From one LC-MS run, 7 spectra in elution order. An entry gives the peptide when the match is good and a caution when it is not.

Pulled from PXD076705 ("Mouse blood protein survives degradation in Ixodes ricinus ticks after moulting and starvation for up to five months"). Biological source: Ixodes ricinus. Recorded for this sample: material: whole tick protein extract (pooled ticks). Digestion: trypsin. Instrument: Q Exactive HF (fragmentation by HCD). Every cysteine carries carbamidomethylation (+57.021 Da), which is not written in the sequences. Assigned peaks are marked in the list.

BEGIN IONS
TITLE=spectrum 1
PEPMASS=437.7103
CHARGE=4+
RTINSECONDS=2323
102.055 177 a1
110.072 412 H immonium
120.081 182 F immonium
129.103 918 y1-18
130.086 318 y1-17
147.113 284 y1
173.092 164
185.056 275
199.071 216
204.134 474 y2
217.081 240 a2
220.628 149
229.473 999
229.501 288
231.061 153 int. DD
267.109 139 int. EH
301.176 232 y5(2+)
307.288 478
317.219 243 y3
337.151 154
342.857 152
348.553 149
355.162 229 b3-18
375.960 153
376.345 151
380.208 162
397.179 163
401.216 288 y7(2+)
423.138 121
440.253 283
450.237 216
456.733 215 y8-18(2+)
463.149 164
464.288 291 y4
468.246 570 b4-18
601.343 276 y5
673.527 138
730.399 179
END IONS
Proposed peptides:
1. EDKLTDDEAEHFLGK via the M+1 peak (confidence 0.99)
Chemical formula: C75H115N19O29
Cleavages seen: 6 of 14
Neutral mass: 1746.812 Da (M+1 peak)

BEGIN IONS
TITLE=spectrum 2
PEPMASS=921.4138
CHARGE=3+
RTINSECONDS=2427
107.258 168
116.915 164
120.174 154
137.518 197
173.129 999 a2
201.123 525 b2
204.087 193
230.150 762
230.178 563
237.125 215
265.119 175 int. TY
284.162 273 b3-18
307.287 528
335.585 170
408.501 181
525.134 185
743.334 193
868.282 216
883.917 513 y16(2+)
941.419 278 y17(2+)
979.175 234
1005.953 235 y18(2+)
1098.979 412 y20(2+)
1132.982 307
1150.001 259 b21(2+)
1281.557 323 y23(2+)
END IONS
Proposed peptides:
1. TVTYTADEN[Deamidated]GFRAQVDTNEQGTESK (confidence 0.85)
2. anything else (confidence 0.15)
Chemical formula: C114H176N32O48
Cleavages seen: 6 of 24
Neutral mass: 2761.220 Da

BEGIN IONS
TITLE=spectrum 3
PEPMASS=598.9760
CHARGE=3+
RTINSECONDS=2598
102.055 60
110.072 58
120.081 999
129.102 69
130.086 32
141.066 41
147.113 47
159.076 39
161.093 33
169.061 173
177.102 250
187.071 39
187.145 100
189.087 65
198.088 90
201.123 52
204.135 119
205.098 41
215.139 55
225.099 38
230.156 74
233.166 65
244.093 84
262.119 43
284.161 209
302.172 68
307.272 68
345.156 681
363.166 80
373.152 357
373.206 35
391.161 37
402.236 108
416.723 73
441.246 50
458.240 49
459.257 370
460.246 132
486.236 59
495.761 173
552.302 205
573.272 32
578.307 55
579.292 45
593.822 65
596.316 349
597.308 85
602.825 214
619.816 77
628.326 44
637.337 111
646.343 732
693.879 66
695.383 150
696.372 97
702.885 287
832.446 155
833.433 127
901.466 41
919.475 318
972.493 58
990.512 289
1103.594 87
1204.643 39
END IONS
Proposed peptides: no peptide assigned
Neutral mass: 1793.906 Da

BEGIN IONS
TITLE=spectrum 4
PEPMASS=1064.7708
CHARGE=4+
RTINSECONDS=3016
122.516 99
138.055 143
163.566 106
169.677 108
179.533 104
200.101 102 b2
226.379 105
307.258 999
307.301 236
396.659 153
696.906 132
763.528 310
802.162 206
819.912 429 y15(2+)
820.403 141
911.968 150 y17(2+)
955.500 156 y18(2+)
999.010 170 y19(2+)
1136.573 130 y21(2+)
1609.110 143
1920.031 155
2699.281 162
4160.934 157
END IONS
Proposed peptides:
1. AQVDTNEQGTESKNPADVVFQSSALPGPEAAIANEPNRFR via the M+1 peak (confidence 0.35)
2. AQVDTN[Deamidated]EQGTESKNPADVVFQSSALPGPEAAIANEPNRFR (confidence 0.10)
3. AQVDTNEQGTESKN[Deamidated]PADVVFQSSALPGPEAAIANEPNRFR (confidence 0.10)
4. anything else (confidence 0.45)
A deamidated peptide is hard to tell from a heavier isotope of the unmodified one.
Neutral mass: 4255.054 Da (M+1 peak)

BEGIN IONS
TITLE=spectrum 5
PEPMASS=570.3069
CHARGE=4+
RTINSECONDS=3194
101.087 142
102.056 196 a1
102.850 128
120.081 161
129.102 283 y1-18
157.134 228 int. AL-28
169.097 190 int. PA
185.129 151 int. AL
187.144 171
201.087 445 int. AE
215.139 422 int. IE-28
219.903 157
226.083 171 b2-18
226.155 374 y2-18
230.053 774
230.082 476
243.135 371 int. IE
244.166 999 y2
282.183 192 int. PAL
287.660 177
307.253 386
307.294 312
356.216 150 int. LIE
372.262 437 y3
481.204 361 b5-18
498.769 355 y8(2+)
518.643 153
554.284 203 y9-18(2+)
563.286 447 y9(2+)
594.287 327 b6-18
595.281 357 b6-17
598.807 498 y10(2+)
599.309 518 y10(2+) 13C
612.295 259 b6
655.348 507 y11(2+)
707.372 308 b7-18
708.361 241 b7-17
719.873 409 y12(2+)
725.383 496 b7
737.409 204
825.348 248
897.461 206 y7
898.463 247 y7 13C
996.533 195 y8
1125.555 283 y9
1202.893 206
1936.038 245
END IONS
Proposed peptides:
1. ENSPALLIELAEVCEHVKPK via the M+2 peak (confidence 0.99)
Chemical formula: C100H166N26O32S
Cleavages seen: 10 of 19
Neutral mass: 2277.198 Da (M+2 peak)

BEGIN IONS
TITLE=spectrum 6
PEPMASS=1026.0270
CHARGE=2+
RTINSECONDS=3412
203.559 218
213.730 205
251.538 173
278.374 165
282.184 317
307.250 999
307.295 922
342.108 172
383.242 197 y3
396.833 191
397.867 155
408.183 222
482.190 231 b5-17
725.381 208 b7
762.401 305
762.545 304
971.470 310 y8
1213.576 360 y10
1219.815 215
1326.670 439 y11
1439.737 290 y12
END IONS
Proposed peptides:
1. ENSPALLIELAEVCEHVK (confidence 0.90)
Chemical formula: C89H147N23O30S
Cleavages seen: 5 of 17
Neutral mass: 2050.039 Da

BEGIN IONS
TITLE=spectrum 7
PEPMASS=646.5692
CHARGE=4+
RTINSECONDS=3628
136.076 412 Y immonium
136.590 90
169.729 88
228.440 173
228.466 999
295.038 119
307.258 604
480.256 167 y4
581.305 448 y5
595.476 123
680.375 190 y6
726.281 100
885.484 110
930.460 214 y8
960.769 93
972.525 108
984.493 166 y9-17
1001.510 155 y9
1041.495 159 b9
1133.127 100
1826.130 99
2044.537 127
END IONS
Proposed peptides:
1. YIGHNIIDDPSDQLASYVTSAFR via the M+1 peak (confidence 0.90)
Chemical formula: C115H172N30O38
Cleavages seen: 6 of 22
Neutral mass: 2582.248 Da (M+1 peak)